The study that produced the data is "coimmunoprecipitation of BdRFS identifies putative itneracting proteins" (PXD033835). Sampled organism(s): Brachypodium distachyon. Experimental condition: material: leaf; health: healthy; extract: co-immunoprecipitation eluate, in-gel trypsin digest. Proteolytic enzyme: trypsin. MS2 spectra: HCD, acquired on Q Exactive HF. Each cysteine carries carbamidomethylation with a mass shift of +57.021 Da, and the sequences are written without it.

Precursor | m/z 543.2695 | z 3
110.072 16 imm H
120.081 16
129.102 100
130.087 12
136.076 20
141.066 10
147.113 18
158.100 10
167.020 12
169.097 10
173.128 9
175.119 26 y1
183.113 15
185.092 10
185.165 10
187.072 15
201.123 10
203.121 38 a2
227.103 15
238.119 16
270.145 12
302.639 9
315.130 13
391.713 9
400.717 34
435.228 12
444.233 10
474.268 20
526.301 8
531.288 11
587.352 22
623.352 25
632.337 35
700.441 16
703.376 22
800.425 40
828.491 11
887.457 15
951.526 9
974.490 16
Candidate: MVNAEN(+0.98)GSHLQATVR, 0.15; alternatively GIQEISPNEEGMVPK, 0.05
Observed mass: 1626.787 Da